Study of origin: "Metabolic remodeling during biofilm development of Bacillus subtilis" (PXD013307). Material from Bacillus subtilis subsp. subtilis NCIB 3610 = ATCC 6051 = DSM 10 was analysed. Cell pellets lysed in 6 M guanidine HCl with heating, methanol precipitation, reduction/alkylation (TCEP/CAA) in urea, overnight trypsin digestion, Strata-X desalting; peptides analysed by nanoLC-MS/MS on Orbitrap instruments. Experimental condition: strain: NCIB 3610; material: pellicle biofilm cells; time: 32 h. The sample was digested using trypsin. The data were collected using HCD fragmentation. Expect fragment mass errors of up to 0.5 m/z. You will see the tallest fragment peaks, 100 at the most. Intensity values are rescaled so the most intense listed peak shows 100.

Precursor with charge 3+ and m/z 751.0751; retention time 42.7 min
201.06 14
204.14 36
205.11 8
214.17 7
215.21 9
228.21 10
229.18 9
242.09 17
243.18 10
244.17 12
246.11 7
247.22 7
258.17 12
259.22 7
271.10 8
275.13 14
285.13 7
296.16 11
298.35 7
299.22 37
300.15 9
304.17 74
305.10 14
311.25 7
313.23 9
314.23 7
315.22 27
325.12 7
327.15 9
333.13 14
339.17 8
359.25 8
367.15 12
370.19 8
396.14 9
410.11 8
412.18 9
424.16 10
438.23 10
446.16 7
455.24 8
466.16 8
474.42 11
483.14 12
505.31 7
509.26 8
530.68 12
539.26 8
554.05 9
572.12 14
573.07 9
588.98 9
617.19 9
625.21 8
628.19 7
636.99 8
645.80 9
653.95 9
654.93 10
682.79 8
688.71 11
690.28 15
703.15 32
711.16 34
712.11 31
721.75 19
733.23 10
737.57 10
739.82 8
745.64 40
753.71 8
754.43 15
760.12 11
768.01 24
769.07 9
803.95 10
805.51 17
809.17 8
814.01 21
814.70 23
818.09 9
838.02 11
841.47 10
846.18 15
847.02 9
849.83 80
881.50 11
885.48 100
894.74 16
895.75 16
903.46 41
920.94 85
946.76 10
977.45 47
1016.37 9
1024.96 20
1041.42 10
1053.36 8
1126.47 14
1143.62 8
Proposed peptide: GLQLAAAQGGIQPGMVAIRDER - near certain, 99%
Modified residues: none
Calculated monoisotopic mass: 2250.1903 Da
Bond coverage: 6 of 21
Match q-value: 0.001
Protein match: Uncharacterized aminotransferase YcbU (ycbU, P42253)
Annotation:
304.17	y2
1143.62	y10
814.01	y15^2
849.83	y16^2
920.94	y18^2
977.45	y19^2
299.22	b3
412.18	b4
271.10	a3